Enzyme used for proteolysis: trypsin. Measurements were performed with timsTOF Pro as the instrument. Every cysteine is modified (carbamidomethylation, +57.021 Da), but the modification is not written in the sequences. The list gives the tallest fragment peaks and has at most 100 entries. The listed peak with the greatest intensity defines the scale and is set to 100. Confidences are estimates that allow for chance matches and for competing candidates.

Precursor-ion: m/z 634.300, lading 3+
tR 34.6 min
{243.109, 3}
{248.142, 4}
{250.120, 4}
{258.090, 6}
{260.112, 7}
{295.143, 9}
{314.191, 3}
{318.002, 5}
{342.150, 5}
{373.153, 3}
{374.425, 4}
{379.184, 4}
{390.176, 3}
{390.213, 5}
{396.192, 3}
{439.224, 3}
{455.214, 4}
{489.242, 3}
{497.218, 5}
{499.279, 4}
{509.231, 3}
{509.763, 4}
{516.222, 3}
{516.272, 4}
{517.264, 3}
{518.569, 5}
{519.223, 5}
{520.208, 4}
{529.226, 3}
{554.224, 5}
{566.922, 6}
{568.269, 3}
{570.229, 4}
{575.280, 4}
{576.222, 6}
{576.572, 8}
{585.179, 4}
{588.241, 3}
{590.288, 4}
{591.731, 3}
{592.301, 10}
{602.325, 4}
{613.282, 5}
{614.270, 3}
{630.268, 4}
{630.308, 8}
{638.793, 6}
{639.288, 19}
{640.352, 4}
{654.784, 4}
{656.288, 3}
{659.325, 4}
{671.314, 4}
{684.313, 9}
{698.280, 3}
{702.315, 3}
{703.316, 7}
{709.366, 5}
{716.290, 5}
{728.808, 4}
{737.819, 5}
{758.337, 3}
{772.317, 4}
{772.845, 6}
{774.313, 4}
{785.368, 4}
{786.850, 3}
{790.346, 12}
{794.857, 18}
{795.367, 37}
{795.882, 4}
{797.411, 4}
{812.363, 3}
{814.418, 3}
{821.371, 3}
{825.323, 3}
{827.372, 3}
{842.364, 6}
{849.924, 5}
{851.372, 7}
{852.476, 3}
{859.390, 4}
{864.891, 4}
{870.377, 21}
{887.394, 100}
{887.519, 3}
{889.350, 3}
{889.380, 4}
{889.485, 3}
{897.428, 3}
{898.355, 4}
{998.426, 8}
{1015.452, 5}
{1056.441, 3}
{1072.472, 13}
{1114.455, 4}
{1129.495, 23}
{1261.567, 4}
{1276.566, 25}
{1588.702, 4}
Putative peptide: LAQPSQFGGQPCNFHGR
Posterior probability: 0.99
PTMs: only the fixed ones | Monoisotopic mass: 1899.8798 Da | Share of listed intensity explained: 40% | Backbone bonds with an ion: 9 of 16 | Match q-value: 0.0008 | Protein match: Complement component C8 beta chain (LOC116045616, A0A8D0AA01) | Order not fixed by the main ion series: L1-Q3, P4-Q6, F14-R17
Peak identities: 887.39 is y7, 1276.57 is y11, 1129.50 is y10, 870.38 is y7-NH3, 794.86 is y14++, 1072.47 is y9, 790.35 is y6, 630.31 is y5, 998.43 is y8-NH3, 638.79 is y11++, 1015.45 is y8, 737.82 is y13-NH3++, 613.28 is y5-NH3, 630.27 is y11-NH3++, 516.27 is y4, 1588.70 is y14, 243.11 is int. GGQ, 390.18 is int. QFGG